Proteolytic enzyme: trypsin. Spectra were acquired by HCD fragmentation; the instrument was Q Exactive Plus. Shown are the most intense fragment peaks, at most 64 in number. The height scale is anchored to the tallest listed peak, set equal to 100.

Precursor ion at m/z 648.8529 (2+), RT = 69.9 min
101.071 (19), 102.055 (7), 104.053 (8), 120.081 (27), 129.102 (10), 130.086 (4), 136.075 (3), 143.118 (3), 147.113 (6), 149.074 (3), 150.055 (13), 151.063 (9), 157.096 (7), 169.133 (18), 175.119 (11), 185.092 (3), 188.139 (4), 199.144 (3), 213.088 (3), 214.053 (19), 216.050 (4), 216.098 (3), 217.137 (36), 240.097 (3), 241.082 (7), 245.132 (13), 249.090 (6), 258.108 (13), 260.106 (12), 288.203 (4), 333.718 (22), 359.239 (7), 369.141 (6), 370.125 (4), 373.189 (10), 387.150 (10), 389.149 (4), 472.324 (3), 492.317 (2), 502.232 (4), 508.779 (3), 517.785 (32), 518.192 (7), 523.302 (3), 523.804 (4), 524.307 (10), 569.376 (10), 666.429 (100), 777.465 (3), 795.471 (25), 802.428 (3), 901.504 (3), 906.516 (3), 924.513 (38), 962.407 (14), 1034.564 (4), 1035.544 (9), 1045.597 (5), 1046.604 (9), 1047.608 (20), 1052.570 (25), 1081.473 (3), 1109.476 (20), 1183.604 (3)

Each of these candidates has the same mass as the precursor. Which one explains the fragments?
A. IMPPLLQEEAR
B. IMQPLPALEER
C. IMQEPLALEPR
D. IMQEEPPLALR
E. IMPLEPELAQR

(D)
Number of matched b and y ions: 5 for A, 6 for B, 8 for C, 14 for D and 4 for E.

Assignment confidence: 99%
Identified fragments: y6+ 666.429 | y8+ 924.513 | a2+ 217.137 | y9-H2O++ 517.785 | y7+ 795.471 | y9+ 1052.570 | y6++ 333.718 | imm(Q) 101.071 | b2+ 245.132 | int QE 258.108 | int MQ 260.106 | y1+ 175.119 | int QEE 387.150 | b3+ 373.189 | y5+ 569.376 | y9-NH3+ 1035.544 | imm(M) 104.053 | imm(E) 102.055 | y3+ 359.239 | int MQEE 518.192 | int QEE-H2O 369.141 | y2+ 288.203 | int MQE 389.149 | b4+ 502.232 | y9-H2O+ 1034.564 | int QE-H2O 240.097 | y10+ 1183.604 | y4+ 472.324 | y7-H2O+ 777.465 | int PPLAL 492.317